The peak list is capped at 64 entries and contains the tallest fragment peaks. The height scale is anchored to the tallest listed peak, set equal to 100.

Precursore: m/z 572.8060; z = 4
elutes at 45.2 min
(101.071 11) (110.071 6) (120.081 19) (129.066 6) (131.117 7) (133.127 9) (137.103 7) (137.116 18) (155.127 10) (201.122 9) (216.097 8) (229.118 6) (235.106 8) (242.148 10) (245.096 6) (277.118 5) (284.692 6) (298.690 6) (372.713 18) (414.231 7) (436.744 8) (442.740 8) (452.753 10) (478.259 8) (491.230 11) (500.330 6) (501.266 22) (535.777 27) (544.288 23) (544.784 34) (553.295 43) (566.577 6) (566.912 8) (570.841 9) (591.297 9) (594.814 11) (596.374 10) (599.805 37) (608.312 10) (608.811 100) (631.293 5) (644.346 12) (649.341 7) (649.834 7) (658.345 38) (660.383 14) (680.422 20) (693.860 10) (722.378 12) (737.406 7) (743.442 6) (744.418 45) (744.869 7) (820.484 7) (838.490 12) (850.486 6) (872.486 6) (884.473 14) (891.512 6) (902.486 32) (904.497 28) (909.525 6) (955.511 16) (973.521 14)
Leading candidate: (+42.01)-KVVFMPTGAVQSEEFVHGRK (high, 90%)
Modifications: acetylation on the N-terminus; Monoisotopic mass: 2287.1783 Da; Intensity explained: 59%; Bond coverage: 10 of 19; Residues whose order the peaks leave open: K1-P6, V16-K20
Marked peaks:
608.811	y(10)²⁺
744.418	b(6)
658.345	y(11)²⁺
599.805	y(10)-H2O²⁺
544.784	y(9)²⁺
902.486	b(8)
535.777	y(9)-H2O²⁺
501.266	y(8)²⁺
120.081	Imm-F
372.713	b(6)²⁺
955.511	b(9)-H2O
884.473	b(8)-H2O
973.521	b(9)
644.346	b(12)²⁺
722.378	y(13)²⁺
101.071	Imm-Q
693.860	y(12)²⁺
596.374	y(5)
436.744	y(7)²⁺
478.259	b(9)-H2O²⁺
442.740	b(8)-H2O²⁺
649.834	y(11)-NH3²⁺
414.231	b(7)-H2O²⁺
649.341	y(11)-H2O²⁺
298.690	y(5)²⁺
110.071	Imm-H
743.442	y(6)
129.066	int(GA)
872.486	y(7)

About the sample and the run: The specimen is from Homo sapiens. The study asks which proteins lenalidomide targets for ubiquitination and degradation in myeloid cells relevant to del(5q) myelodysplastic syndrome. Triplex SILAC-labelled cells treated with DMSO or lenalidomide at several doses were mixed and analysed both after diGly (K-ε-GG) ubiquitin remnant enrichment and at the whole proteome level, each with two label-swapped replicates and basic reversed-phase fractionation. Experimental condition: extract: whole proteome; method: triplex SILAC (light/medium/heavy), basic reversed-phase fractionation, Q Exactive; silac mix: light lenalidomide 1 uM, medium lenalidomide 10 uM, heavy DMSO; fraction: 13. The spectra were recorded with HCD fragmentation.